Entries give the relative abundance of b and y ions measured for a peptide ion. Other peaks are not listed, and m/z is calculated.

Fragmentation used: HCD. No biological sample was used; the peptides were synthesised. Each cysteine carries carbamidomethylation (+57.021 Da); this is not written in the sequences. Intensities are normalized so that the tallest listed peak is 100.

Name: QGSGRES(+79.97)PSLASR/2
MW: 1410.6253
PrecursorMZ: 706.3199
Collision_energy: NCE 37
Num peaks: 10
175.119 33 y1
186.087 3 b2
262.151 10 y2
333.188 19 y3
446.272 12 y4
486.242 8 b5
533.304 4 y5
570.264 8 y10++
615.284 9 b6
630.357 100 y6

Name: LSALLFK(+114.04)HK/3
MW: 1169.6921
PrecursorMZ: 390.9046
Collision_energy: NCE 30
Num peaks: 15
147.113 11 y1
201.123 14 b2
272.160 54 b3
284.172 51 y2
337.193 11 y4++
385.245 9 b4
393.735 40 y5++
450.277 37 y6++
485.795 21 y7++
526.310 44 y3
529.311 32 y8++
673.378 100 y4
786.462 78 y5
899.546 21 y6
970.583 1 y7

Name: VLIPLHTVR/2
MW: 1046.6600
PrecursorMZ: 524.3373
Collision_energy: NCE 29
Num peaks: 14
175.119 3 y1
213.160 54 b2
256.651 4 y4++
313.193 2 y5++
326.244 4 b3
361.719 51 y6++
375.235 2 y3
418.261 21 y7++
474.803 2 y8++
512.294 7 y4
625.378 5 y5
722.431 100 y6
835.515 15 y7
948.599 2 y8

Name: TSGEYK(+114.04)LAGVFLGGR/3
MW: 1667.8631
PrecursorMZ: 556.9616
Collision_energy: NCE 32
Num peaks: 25
175.119 7 y1
189.087 18 b2
201.627 2 y4++
232.140 4 y2
246.108 2 b3
275.161 4 y5++
289.162 51 y3
375.151 7 b4
402.246 45 y4
538.214 4 b5
549.314 100 y5
566.335 5 y10++
647.867 7 y11++
648.383 17 y6
705.404 83 y7
719.372 4 b13++
776.441 62 y8
780.352 9 b6
784.415 3 y14++
889.525 29 y9
893.436 6 b7
964.473 4 b8
1021.495 12 b9
1120.563 6 b10
1131.663 4 y10

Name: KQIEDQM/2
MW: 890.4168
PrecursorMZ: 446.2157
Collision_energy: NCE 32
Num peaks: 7
150.058 100 y1
257.161 14 b2
370.245 29 b3
393.144 8 y3
499.287 15 b4
614.314 67 b5
742.373 6 b6

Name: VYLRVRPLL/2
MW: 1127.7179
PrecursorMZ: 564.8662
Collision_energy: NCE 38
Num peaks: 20
132.102 22 y1
245.186 11 y2
263.139 100 b2
266.666 4 b4++
342.239 41 y3
376.223 7 b3
377.258 11 y6++
394.250 72 b6++
433.800 24 y7++
442.777 13 b7++
498.340 26 y4
499.319 26 b8++
515.332 22 y8++
532.324 37 b4
597.408 74 y5
631.393 13 b5
753.509 7 y6
787.494 11 b6
866.593 9 y7
1029.657 4 y8

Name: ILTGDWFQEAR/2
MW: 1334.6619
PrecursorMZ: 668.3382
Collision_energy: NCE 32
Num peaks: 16
175.119 9 y1
227.175 38 b2
246.156 10 y2
328.223 5 b3
375.199 9 y3
418.706 2 y6++
500.271 2 b5
503.257 19 y4
555.254 4 y9++
650.326 36 y5
686.351 1 b6
836.405 37 y6
951.432 14 y7
1008.453 39 y8
1109.501 100 y9
1222.585 12 y10

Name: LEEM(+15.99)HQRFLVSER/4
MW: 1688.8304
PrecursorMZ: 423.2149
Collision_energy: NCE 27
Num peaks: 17
175.119 21 y1
243.134 40 b2
304.162 7 y2
391.194 51 y3
400.866 4 b9+++
440.228 18 y10+++
453.761 18 y7++
470.719 9 b7++
483.242 30 y11+++
490.262 35 y4
517.791 56 y8++
526.256 100 y12+++
544.253 19 b8++
586.320 44 y9++
600.795 16 b9++
659.838 18 y10++
750.414 7 y6

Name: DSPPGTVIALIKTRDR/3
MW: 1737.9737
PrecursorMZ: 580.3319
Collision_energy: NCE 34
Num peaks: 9
175.119 27 y1
203.066 6 b2
486.801 3 y8++
543.343 5 y9++
592.877 4 y10++
643.401 5 y11++
671.912 21 y12++
720.438 100 y13++
768.965 22 y14++

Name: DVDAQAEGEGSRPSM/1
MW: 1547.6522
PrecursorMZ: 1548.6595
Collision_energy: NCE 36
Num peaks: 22
215.103 4 b2
330.130 9 b3
334.143 17 y3
401.167 8 b4
490.244 5 y4
529.225 5 b5
577.276 4 y5
600.262 9 b6
634.298 48 y6
729.305 4 b7
763.340 2 y7
786.326 3 b8
820.362 57 y8
915.369 3 b9
949.404 3 y9
1020.441 5 y10
1148.500 3 y11
1215.524 21 b12
1219.537 100 y12
1334.564 2 y13
1399.608 2 b14
1433.633 21 y14